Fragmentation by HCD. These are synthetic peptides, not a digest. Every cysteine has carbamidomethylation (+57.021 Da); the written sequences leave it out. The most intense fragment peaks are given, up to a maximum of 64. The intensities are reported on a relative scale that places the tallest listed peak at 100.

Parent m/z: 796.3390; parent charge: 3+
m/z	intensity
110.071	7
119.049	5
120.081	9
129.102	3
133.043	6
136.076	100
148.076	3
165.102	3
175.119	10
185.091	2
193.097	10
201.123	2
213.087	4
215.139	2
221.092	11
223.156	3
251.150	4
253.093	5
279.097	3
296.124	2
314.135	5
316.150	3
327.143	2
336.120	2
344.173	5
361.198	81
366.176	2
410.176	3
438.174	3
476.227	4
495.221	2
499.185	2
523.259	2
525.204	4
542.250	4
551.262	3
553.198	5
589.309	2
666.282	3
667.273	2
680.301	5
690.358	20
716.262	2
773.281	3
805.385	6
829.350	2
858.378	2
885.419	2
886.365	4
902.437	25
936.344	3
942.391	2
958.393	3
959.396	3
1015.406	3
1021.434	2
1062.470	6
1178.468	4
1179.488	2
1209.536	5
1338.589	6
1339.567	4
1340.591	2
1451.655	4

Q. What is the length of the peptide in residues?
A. 19 residues long.

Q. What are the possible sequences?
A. YGYDGQDHLEFCPDTLDWR, probability 0.99

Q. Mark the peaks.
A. 110.071 [imm(H)], 120.081 [imm(F)], 133.043 [imm(C(cam))], 136.076 [imm(Y)], 175.119 [y1], 185.091 [internal-PD-CO], 193.097 [a2], 213.087 [internal-PD], 215.139 [internal-TL], 221.092 [b2], 223.156 [internal-HL-CO], 251.150 [internal-HL], 253.093 [internal-DH], 279.097 [internal-YD], 296.124 [internal-PDT-H2O], 314.135 [internal-PDT], 336.120 [internal-GYD], 344.173 [y2-NH3], 361.198 [y2], 366.176 [internal-DHL], 438.174 [internal-GQDH], 476.227 [y3], 495.221 [internal-DHLE], 499.185 [b4], 542.250 [internal-PDTLD], 589.309 [y4], 690.358 [y5], 805.385 [y6], 902.437 [y7], 936.344 [b8], 1062.470 [y8], 1178.468 [b10], 1209.536 [y9], 1338.589 [y10], 1451.655 [y11]

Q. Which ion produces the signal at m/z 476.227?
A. You are looking at y3 at m/z 476.227, which corresponds to the last 3 residues (DWR), charge 1+.

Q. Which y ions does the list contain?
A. y1, y2, y3, y4, y5, y6, y7, y8, y9, y10 and y11.